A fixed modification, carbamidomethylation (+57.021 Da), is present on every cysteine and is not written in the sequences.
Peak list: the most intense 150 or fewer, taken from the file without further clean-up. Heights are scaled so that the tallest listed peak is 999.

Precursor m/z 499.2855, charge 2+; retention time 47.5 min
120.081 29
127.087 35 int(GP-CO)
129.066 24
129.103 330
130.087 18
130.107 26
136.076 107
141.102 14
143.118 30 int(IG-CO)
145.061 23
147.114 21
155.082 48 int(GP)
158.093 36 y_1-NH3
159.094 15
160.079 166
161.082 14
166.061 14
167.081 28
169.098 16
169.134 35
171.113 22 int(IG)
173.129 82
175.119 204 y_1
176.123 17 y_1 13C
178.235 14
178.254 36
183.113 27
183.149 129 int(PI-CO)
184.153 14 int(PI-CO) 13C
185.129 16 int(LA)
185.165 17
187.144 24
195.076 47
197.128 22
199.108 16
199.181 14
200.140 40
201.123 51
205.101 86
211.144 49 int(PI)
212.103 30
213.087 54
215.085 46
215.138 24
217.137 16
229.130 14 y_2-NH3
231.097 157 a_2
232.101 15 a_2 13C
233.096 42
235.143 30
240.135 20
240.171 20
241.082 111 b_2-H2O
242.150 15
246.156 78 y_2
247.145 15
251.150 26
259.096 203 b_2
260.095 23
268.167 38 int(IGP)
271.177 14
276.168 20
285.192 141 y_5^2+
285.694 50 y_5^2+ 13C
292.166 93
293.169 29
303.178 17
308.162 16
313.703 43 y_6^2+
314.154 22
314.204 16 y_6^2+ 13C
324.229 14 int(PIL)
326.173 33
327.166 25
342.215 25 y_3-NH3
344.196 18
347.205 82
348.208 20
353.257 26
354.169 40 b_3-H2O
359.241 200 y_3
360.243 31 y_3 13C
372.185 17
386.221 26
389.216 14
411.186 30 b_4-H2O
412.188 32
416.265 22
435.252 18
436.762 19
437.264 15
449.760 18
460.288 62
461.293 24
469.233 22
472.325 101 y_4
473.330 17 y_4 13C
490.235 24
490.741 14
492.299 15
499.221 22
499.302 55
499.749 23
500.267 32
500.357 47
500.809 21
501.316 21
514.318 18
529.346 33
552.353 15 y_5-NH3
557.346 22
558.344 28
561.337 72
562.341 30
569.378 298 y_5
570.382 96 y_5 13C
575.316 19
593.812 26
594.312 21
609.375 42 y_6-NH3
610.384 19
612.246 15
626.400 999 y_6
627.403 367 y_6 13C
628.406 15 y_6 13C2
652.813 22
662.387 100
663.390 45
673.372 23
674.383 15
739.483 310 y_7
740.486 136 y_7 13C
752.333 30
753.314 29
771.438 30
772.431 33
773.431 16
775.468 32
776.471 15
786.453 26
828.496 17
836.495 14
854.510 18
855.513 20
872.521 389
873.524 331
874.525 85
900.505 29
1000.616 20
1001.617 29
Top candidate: EEIGPILAR (strong, 90%)
PTMs: none; Chemical formula: C44H76N12O14; Calculated monoisotopic mass: 996.5604 Da; Precursor error: -4.0 ppm; Matched intensity: 49%; Cleavages seen: 7 of 8; Neutral mass: 996.556 Da

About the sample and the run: The sample originates from Moorella thermoacetica ATCC 39073. Sample details: strain: ATCC 39073. Cleavage enzyme: trypsin. The spectra come from Orbitrap Fusion Lumos, and fragmentation was by HCD.